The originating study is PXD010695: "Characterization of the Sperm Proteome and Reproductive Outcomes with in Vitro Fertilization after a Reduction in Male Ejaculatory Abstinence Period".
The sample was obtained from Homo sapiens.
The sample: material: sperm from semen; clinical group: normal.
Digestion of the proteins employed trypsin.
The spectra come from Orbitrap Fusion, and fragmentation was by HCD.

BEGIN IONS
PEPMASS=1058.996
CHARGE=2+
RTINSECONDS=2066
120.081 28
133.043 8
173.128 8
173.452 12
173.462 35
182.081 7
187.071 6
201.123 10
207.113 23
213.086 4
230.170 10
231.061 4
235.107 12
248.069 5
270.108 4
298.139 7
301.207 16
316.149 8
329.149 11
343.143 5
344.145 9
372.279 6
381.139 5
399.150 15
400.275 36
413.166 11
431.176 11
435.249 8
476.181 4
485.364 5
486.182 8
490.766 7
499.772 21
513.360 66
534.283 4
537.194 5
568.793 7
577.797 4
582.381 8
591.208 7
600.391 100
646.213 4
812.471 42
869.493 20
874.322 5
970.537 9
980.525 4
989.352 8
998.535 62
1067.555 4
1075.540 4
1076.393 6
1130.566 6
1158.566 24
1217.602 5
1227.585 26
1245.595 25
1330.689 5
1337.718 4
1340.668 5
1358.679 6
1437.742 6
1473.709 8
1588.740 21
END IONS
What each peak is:
b(4): 600.391
b(3): 513.360
b(8): 998.535
b(6): 812.471
b(2): 400.275
immonium F: 120.081
b(10)-H2O: 1227.585
b(10): 1245.595
b(9): 1158.566
int SF-CO: 207.113
b(13): 1588.740
b(7): 869.493
b(1): 301.207
int PDGE: 399.150
int SF: 235.107
y(2): 329.149
int SIDD: 431.176
int IS: 201.123
cleaved tag: 230.170
int IDD: 344.145
a(8): 970.537
b(12): 1473.709
immonium C(cam): 133.043
int IS-CO: 173.128
b(4)-H2O: 582.381
int SID: 316.149
y(1): 182.081
int SID-H2O: 298.139
b(11): 1358.679
a(9): 1130.566
int GE: 187.071
a(2): 372.279
a(10): 1217.602
b(11)-H2O: 1340.668
a(11): 1330.689
int C[Carbamidomethyl]S: 248.069
a(3): 485.364
int PDGEC[Carbamidomethyl]S: 646.213
b(8)-H2O: 980.525
int C[Carbamidomethyl]SID: 476.181
int PDG: 270.108
int DD: 231.061
int PD: 213.086
Sequence: [TMT6plex]-AVISPDGEC[Carbamidomethyl]SIDDLSFY
Match confidence: confident
PTMs: a TMT 6/10/11-plex tag on the N-terminus and carbamidomethylation on C9 | Molecular formula: C90[13C]4H142N19[15N]O33S | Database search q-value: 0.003 | From protein: A-kinase anchor protein 4 (AKAP4, Q5JQC9) | Protein positions: 204-220 | Species: Homo sapiens | Cleavage: one end was not made by the enzyme | Order not fixed by the main ion series: P5-D6, L14-S15